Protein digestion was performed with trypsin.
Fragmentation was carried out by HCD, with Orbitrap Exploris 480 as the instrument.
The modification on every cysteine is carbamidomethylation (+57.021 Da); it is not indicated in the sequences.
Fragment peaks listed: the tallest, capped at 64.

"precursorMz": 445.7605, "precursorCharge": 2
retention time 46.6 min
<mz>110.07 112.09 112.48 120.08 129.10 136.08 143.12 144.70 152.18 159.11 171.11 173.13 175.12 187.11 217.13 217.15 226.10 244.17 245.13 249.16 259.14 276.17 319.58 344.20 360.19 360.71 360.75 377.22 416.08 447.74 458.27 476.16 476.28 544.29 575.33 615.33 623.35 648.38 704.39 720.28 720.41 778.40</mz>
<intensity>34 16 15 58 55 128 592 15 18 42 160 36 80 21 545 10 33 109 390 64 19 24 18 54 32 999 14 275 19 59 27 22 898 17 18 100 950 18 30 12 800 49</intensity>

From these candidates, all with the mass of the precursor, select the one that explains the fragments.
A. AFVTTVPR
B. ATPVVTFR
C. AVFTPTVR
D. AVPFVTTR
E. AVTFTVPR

Best fit: D
The counts of b and y ions that match are 1 for A, 1 for B, 4 for C, 8 for D and 4 for E.

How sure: secure
Fragment annotation:
- y1+, 175.12
- y2+, 276.17
- y3+, 377.22
- y4+, 476.28
- y5+, 623.35
- y6+, 720.41
- y6++, 360.71
- b2+, 171.11
- y2-NH3+, 259.14
- y3-NH3+, 360.19
- a2+, 143.12
- int. PF-CO, 217.13
- int. PF, 245.13
- int. VPF, 344.20
- R-NH3 immonium, 112.09
- F immonium, 120.08